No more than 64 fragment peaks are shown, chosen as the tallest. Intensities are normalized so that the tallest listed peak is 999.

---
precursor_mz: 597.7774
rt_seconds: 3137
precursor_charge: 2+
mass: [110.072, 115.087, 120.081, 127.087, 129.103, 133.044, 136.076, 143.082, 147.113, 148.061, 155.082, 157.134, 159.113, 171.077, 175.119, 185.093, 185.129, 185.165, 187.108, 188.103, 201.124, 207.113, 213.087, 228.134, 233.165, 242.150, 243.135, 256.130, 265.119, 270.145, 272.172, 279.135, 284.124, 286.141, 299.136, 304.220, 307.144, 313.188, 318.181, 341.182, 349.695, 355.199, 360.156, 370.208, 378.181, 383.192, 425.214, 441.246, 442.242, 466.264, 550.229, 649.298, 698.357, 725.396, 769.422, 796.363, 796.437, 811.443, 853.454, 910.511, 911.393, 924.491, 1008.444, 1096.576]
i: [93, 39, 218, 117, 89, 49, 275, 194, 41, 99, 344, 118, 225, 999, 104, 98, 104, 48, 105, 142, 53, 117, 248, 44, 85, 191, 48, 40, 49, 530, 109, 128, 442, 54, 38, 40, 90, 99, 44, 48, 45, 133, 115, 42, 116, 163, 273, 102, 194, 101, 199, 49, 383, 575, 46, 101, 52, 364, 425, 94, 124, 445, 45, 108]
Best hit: SVPDFVGDAC(cam)K
Confidence: fairly high
Elemental formula: C51H79N13O18S
Calculated monoisotopic mass: 1193.5387 Da
Precursor error: +1.3 ppm
Share of listed intensity explained: 14%
Cleavages seen: 8 of 10
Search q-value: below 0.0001
Source protein: Major vault protein (MVP, Q14764)
Protein positions: 563-573
Neutral mass: 1193.540 Da
Cleavage: one end was not made by the enzyme
Order not shown by the fragments: S1-V2, G7-D8
Assignments: y(1)+ at 147.113, y(2)+ at 307.144, y(3)+ at 378.181, y(5)+ at 550.229, y(6)+ at 649.298, y(7)+ at 796.363, y(8)+ at 911.393, y(9)+ at 1008.444, b(2)+ at 187.108, y(1)-H2O+ at 129.103, a(2)+ at 159.113, immonium F at 120.081, immonium C(cam) at 133.044

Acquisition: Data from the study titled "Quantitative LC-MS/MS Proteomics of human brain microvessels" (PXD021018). The origin of the sample is Homo sapiens. Experimental condition: material: brain microvessels; extract: tryptic peptides (FASP). The protease used was trypsin. Fragmentation: HCD; instrument: Q Exactive HF.